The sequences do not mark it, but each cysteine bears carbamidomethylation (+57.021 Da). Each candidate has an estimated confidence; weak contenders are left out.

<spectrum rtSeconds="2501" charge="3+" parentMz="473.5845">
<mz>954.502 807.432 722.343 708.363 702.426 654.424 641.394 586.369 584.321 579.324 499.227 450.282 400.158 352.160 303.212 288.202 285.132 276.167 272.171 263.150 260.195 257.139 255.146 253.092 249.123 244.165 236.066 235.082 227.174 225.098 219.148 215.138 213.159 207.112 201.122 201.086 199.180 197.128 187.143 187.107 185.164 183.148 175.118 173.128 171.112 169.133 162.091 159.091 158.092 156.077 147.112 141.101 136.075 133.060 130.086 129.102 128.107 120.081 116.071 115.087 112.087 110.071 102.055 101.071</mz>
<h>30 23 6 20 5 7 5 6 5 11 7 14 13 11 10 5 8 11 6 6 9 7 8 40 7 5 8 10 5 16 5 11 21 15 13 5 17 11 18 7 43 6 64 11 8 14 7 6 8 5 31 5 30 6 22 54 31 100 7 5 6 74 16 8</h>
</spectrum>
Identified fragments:
m/z 175.12: y1
m/z 303.21: y2
m/z 450.28: y3
m/z 579.32: y4
m/z 708.36: y5
m/z 807.43: y6
m/z 954.50: y7
m/z 213.16: b2
m/z 158.09: y1-17
m/z 185.16: a2
m/z 225.10: int(DH-28)
m/z 253.09: int(DH)
m/z 257.14: int(HF-28)
m/z 276.17: int(FK)
m/z 285.13: int(HF)
m/z 352.16: int(VDH)
m/z 400.16: int(DHF)
m/z 499.23: int(VDHF)
m/z 102.06: E immonium
m/z 110.07: H immonium
m/z 112.09: R-17 immonium
m/z 120.08: F immonium
ID: LVDHFVEEFKR
Certainty: near certain, 99%
Modified residues: none | Elemental formula: C66H99N17O18 | Theoretical neutral mass: 1417.7354 Da | Matched intensity: 55% | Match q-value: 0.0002 | Observed mass: 1417.732 Da | Residues whose order the peaks leave open: L1-V2, D3-H4

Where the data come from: The digesting enzyme was trypsin. Which instrument and fragmentation? Q Exactive and HCD.